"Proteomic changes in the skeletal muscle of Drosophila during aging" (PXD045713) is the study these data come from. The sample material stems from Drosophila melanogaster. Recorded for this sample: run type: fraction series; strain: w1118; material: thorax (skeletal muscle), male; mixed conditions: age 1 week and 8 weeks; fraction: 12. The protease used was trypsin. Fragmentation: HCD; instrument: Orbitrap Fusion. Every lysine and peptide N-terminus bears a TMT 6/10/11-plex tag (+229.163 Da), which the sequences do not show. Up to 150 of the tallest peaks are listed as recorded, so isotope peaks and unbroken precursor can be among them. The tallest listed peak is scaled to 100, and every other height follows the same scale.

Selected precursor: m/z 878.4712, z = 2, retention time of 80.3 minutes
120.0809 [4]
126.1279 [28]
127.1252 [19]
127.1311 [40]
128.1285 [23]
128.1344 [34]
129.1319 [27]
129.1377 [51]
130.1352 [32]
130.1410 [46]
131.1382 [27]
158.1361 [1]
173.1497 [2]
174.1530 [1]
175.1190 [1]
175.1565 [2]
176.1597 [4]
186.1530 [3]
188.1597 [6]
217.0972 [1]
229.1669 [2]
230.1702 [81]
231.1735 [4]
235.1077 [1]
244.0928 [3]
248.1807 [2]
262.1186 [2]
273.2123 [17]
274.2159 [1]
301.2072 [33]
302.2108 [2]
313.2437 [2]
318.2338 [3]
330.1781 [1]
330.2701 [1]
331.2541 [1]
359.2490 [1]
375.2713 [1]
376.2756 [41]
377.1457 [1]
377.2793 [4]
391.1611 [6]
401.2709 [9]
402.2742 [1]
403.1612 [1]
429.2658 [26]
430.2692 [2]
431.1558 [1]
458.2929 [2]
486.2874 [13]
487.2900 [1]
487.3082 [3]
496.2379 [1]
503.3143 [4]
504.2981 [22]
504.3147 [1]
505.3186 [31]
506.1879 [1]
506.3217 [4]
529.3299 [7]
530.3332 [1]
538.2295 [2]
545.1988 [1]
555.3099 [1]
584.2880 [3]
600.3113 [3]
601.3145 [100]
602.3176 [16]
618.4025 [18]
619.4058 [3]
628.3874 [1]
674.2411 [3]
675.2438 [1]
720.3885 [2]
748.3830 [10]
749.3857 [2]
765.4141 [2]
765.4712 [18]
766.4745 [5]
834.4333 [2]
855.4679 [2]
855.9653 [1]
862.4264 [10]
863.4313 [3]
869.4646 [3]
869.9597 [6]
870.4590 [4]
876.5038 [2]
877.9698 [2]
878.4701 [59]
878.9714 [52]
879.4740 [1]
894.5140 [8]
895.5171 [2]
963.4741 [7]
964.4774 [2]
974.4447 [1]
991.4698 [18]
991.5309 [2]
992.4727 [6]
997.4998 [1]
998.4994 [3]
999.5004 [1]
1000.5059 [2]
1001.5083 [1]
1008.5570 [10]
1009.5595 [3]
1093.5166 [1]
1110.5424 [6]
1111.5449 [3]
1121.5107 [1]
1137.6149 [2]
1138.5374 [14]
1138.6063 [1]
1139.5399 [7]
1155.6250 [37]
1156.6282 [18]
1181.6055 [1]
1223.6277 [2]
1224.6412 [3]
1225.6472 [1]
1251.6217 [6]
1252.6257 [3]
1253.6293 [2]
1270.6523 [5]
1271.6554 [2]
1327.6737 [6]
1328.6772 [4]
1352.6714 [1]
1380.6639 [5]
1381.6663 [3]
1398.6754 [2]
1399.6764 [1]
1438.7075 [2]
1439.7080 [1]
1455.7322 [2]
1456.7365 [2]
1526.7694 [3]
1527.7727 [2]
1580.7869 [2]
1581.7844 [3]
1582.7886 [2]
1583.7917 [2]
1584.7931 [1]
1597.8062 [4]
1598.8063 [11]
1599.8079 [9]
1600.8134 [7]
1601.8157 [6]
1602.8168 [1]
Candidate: AQGDFNEFIEK
Probability correct: 99%
Modified residues: only the fixed ones; Formula: C74[13C]8H124N16[15N]2O24; Calculated mass: 1754.9245 Da; Precursor error: +1.9 ppm; Share of listed intensity explained: 88%; Bond coverage: 10 of 10; From protein: Neuropeptide-like 2 (Nplp2, Q9VU58); Position in protein: 37-47; Protein's organism: Drosophila melanogaster; Measured neutral mass: 1754.928 Da; Residues the ladder does not order: none
Fragment matches: immonium F = 120.0809; tag reporter = 126.1279; tag reporter = 127.1252; tag reporter = 127.1311; tag reporter = 128.1285; tag reporter = 128.1344; tag reporter = 129.1319; tag reporter = 129.1377; tag reporter = 130.1352; tag reporter = 130.1410; tag reporter = 131.1382; tag ion = 230.1702; tag ion+i = 231.1735; internal NE = 244.0928; internal FN = 262.1186; a1 = 273.2123; a1+i = 274.2159; b1 = 301.2072; b1+i = 302.2108; y1-NH3 = 359.2490; y1 = 376.2756; internal DFN = 377.1457; y1+i = 377.2793; internal FNE = 391.1611; a2 = 401.2709; a2+i = 402.2742; b2 = 429.2658; b2+i = 430.2692; a3 = 458.2929; b3 = 486.2874; b3+i = 487.2900; y2-H2O = 487.3082; y2 = 505.3186; internal DFNE = 506.1879; y2+i = 506.3217; internal FNEF = 538.2295; b4-NH3 = 584.2880; b4 = 601.3145; b4+i = 602.3176; y3 = 618.4025; y3+i = 619.4058; a5 = 720.3885; b5 = 748.3830; b5+i = 749.3857; y4 = 765.4712; y4+i = 766.4745; a6 = 834.4333; b6 = 862.4264; b6+i = 863.4313; parent-H2O(2+) = 869.4646; parent-NH3(2+) = 869.9597; parent-NH3(2+)+i = 870.4590; y5-H2O = 876.5038; parent(2+) = 878.4701; parent(2+)+i = 878.9714; parent(2+)+2i = 879.4740; y5 = 894.5140; y5+i = 895.5171; a7 = 963.4741; a7+i = 964.4774; b7-NH3 = 974.4447; b7 = 991.4698; y6-NH3 = 991.5309; b7+i = 992.4727; y6 = 1008.5570; y6+i = 1009.5595; a8 = 1110.5424; a8+i = 1111.5449; b8-NH3 = 1121.5107; y7-H2O = 1137.6149; b8 = 1138.5374; b8+i = 1139.5399; y7 = 1155.6250; y7+i = 1156.6282; a9 = 1223.6277; a9+i = 1224.6412; a9+2i = 1225.6472; b9 = 1251.6217; b9+i = 1252.6257; b9+2i = 1253.6293; y8 = 1270.6523; y8+i = 1271.6554; y9 = 1327.6737; y9+i = 1328.6772; a10 = 1352.6714; b10 = 1380.6639; b10+i = 1381.6663; y10-NH3 = 1438.7075; y10-NH3+i = 1439.7080; y10 = 1455.7322; y10+i = 1456.7365